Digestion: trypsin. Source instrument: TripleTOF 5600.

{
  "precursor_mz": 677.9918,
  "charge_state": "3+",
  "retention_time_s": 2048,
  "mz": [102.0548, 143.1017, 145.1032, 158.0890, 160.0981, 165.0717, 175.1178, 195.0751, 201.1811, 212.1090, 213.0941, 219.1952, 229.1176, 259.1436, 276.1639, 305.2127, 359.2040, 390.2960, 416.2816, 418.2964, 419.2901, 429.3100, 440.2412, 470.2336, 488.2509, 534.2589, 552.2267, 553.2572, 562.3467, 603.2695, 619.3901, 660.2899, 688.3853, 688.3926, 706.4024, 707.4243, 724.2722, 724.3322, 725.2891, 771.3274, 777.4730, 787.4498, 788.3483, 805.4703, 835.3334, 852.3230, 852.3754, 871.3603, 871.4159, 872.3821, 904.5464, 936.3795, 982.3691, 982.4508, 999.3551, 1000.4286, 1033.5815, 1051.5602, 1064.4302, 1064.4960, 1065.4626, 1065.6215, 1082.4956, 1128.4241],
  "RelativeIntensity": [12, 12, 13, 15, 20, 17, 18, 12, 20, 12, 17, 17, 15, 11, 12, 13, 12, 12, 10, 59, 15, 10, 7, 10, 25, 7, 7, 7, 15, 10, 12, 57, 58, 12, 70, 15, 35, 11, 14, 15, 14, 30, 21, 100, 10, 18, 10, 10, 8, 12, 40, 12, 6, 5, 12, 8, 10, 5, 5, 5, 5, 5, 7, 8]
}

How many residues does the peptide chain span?
Length: 16 residues.

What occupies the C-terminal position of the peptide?
Arginine (R)

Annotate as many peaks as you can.
175.1178 y1 +R; 276.1639 y2 +T; 1128.4241 y9; 418.2964 b1 +[iTRAQ8plex]-I; 562.3467 b3 +SG; 706.4024 b5 +GS; 805.4703 b6 +V; 904.5464 b7 +V; 1033.5815 b8 +E; 259.1436 y2-NH3; 359.2040 y3-CH4SO; 603.2695 y5-CH4SO; 660.2899 y6-CH4SO; 788.3483 y7-CH4SO; 835.3334 y7-NH3; 982.3691 y8-NH3; 1064.4302 y9-CH4SO; 688.3926 b5-H2O; 787.4498 b6-H2O; 390.2960 a1; 777.4730 a6; 102.0548 imm. E; 305.2127 cleaved tag

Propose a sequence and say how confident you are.
[iTRAQ8plex]-ISGGSVVEM[Oxidation]QGDEM[Oxidation]TR 0.99

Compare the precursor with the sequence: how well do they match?
The error is -1.0 ppm relative to the theoretical m/z of 677.9925.